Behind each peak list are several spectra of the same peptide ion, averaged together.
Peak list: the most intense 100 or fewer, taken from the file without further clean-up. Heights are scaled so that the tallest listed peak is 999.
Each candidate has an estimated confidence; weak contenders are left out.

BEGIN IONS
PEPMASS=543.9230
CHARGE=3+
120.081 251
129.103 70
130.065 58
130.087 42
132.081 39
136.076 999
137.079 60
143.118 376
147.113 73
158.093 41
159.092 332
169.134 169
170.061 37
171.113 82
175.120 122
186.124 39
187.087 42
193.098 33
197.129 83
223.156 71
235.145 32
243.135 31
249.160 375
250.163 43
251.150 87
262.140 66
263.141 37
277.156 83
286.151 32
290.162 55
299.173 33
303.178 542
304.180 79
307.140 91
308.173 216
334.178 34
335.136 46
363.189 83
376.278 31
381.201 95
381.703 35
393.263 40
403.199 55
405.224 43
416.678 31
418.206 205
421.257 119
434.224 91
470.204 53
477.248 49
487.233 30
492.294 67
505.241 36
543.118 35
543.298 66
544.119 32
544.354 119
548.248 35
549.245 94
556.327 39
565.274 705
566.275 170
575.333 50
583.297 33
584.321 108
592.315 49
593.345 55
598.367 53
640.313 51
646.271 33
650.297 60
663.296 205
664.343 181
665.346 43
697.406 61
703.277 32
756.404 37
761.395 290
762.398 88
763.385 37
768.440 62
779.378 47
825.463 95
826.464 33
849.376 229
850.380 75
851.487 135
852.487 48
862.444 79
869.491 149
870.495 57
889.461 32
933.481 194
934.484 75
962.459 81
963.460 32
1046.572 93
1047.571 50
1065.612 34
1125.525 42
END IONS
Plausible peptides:
1. GLGGGYYLWNDATDK	very strong
Modified residues: none
Molecular formula: C74H104N18O24
Matched intensity: 31%
Bonds covered: 9 of 14
Protein match: MltA-interacting protein (mipA, P0A908)
Peaks accounted for: y1 (147.113); y2 (262.140); y3 (363.189); y4 (434.224); y6 (663.296); y7 (849.376); y8 (962.459); y9 (1125.525); b2 (171.113); b6 (505.241); y1-H2O (129.103); y1-NH3 (130.087); y6-NH3 (646.271); y7-NH3^2 (416.678); b6-H2O (487.233); b7-H2O (650.297); b8-H2O (763.385); a2 (143.118); a6 (477.248); int. GGGY (335.136); imm. Y (136.076); imm. W (159.092); imm. Y iso1 (137.079); y7 iso1 (850.380); y8 iso1 (963.460)

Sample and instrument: The sample was obtained from Escherichia coli. The fragmentation method was HCD.